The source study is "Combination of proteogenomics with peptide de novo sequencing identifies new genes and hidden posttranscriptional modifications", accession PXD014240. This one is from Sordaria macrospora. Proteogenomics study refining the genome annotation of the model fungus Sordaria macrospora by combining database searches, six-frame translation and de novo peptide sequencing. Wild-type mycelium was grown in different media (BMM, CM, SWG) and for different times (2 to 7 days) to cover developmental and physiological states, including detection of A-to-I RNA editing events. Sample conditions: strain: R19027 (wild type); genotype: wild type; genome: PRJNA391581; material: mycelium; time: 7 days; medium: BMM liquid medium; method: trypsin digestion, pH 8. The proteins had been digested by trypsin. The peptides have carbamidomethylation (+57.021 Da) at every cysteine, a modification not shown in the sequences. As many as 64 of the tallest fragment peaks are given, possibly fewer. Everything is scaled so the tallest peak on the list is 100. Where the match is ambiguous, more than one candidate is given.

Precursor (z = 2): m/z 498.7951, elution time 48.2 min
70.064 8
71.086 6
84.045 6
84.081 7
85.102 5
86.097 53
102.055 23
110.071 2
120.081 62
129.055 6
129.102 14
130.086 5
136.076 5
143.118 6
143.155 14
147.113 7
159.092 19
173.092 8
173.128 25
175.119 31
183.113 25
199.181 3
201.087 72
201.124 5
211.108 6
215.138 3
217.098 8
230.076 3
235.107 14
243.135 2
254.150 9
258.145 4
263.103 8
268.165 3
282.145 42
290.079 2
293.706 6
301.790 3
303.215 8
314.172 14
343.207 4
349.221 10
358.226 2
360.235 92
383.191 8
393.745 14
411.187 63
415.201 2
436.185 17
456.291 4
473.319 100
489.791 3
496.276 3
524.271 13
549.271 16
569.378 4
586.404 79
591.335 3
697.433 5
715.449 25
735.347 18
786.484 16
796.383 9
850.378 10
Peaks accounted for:
473.319: y4
360.235: y3
586.404: y5
201.087: int. AE
411.187: b4
86.097: Imm-L/I
282.145: b3
175.119: y1
715.449: y6
183.113: a2
102.055: Imm-E
786.484: y7
314.172: int. AEL
393.745: y7++
524.271: b5
349.221: y6-H2O++
254.150: a3
383.191: a4
173.092: int. AE-CO
303.215: y2
84.081: Imm-K-NH3
84.045: a1
293.706: y5++
211.108: b2
697.433: y6-H2O
343.207: y3-NH3
456.291: y4-NH3
569.378: y5-NH3
496.276: a5
489.791: p-H2O++
215.138: int. EL-CO
358.226: y6++
243.135: int. EL
Top hit: [Gln->pyro-Glu]-QVAELLGKR 99%
Modifications: cyclisation to pyroglutamate on the N-terminus; Error: -0.7 ppm; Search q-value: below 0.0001; Protein: Chromosome disjunction protein 3 (SMACR_02796, A0A8S9A0Y7); Precursor neutral mass: 995.576 Da; Order not shown by the fragments: Q1-V2
Probable second peptide in the scan: FDWLCEK, 2+, precursor 499.23. Ions: y1 147.113, b2 263.103, y3 436.185, y4 549.271, y5 735.347, y6 850.378